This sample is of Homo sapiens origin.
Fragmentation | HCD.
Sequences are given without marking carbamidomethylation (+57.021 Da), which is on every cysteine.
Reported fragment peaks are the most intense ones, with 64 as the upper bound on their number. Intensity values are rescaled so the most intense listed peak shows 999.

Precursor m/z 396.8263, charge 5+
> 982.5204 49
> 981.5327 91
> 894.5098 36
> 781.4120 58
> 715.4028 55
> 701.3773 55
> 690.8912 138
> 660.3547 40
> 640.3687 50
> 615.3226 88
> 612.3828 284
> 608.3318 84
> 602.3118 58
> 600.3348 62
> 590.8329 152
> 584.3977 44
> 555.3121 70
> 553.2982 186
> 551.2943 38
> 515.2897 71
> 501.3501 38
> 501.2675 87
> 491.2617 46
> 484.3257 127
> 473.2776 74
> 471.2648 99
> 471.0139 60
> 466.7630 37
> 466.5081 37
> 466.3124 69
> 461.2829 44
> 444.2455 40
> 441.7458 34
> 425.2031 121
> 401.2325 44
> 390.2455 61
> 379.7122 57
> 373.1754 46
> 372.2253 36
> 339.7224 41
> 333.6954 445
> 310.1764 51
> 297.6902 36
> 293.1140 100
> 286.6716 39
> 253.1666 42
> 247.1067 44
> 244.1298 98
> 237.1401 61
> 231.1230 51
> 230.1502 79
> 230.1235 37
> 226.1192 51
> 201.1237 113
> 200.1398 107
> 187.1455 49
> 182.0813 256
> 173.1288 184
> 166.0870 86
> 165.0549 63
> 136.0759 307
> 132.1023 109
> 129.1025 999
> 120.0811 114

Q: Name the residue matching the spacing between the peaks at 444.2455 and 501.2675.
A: The residue matching the gap of 57.0220 is glycine (G), residue mass 57.0215.

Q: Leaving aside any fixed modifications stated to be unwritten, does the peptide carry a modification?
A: No modifications to list.

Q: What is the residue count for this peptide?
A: Length: 18 residues.

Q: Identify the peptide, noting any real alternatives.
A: VTKDGVTVAKSIDLKDKY
Confidence in the match: confident

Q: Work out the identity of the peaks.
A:
imm. Y	136.08
a2	173.13
y1	182.08
int AK	200.14
b2	201.12
int TK	230.15
int KD	244.13
y2	310.18
y5++	333.70
int KDK	372.23
y3	425.20
b4	444.25
y8++	491.26
b5	501.27
y4	553.30
y9++	555.31
y10++	590.83
b6	600.33
y11++	640.37
y12++	690.89
b7	701.38
y6	781.41
y8	981.53

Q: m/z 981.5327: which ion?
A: m/z 981.5327 is y8: the last 8 residues (SIDLKDKY), charge 1+.

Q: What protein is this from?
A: 60 kDa heat shock protein, mitochondrial (HSPD1, P10809), residues 73 to 90.